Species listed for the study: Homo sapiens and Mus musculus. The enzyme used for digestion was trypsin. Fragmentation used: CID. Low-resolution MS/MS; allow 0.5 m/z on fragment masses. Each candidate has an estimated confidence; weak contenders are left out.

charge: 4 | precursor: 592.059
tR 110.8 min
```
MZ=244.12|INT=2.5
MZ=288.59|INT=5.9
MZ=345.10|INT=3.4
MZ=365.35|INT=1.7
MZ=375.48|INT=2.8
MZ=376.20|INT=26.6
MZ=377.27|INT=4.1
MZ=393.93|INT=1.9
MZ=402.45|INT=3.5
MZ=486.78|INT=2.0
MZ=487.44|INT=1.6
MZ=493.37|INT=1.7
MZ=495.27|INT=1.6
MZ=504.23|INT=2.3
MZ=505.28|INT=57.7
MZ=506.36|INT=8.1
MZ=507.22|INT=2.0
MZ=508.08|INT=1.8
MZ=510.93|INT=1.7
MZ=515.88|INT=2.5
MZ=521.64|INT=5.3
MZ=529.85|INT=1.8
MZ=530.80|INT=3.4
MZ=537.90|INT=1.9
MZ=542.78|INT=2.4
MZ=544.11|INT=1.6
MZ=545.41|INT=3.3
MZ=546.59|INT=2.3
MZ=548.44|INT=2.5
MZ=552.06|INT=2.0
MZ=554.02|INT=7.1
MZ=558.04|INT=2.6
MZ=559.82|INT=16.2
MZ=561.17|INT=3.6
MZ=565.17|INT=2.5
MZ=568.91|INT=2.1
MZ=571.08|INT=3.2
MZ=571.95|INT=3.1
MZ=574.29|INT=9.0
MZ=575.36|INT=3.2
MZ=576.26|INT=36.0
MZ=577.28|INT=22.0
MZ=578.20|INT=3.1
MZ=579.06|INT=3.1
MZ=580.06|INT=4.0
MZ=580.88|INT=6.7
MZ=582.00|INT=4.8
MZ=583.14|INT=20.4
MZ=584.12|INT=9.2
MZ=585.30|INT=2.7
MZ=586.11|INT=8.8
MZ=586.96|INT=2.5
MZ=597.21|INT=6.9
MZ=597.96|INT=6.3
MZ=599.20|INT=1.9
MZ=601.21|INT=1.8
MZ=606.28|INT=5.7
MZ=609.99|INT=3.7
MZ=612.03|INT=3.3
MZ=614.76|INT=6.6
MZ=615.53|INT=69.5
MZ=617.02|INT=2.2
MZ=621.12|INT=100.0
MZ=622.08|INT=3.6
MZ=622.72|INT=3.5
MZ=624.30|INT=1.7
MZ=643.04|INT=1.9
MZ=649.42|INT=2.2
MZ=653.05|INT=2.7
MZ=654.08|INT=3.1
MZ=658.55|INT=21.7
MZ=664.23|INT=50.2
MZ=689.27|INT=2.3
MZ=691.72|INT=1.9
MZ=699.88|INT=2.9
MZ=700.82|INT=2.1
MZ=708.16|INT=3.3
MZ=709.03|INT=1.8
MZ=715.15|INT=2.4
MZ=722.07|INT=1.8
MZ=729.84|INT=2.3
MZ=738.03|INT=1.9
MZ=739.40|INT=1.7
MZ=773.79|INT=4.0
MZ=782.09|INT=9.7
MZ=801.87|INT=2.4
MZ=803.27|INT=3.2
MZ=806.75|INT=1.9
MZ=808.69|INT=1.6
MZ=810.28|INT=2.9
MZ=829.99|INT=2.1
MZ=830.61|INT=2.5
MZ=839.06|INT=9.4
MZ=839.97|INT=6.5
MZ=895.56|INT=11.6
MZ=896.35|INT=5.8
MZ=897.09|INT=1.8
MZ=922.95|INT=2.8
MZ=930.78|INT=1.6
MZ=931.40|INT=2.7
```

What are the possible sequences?
(tmt)-C(cam)NAHYNLQNAFNLAEK(tmt)
How sure: 0.99
Close rivals: none

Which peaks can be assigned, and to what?
376.20 -> y1, 505.28 -> y2, 576.26 -> y3, 504.23 -> b2, 782.09 -> b11²⁺, 839.06 -> b12²⁺, 895.56 -> b13²⁺, 615.53 -> b8²⁺ or y14-H2O³⁺, 377.27 -> y1+i, 506.36 -> y2+i

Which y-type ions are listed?
y1, y2 and y3.